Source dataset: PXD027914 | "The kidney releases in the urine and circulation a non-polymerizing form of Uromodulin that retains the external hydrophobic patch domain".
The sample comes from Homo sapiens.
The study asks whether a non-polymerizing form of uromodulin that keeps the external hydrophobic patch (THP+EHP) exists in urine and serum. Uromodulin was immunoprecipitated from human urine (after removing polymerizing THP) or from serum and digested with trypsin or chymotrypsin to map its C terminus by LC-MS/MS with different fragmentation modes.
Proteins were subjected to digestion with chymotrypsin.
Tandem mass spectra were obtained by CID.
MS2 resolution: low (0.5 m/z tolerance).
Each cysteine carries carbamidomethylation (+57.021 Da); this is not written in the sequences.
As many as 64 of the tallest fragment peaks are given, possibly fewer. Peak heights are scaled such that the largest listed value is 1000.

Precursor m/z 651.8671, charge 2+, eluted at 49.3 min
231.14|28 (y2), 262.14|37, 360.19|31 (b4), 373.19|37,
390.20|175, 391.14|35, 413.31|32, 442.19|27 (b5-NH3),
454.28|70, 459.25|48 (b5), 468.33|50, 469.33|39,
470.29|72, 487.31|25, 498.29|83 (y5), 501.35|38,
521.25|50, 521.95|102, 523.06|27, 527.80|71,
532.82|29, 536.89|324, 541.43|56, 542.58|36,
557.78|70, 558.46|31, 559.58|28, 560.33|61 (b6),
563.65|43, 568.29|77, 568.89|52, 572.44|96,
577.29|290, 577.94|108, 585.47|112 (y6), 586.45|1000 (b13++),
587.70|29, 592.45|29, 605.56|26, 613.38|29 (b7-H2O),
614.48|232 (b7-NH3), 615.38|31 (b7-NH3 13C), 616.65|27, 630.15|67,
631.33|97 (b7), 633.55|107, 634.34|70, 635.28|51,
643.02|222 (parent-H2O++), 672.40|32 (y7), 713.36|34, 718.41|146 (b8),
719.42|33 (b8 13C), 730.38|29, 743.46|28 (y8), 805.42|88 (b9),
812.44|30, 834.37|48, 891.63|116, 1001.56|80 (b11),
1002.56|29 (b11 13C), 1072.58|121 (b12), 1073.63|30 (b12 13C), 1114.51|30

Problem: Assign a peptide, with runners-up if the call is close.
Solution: SGSKVTASSPVAVL
Confidence in the match: 99%

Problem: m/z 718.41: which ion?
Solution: m/z 718.41 is labelled b8, which refers to the first 8 residues (SGSKVTAS), charge 1+.

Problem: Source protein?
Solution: IgGFc-binding protein (FCGBP, Q9Y6R7), residues 210 to 223.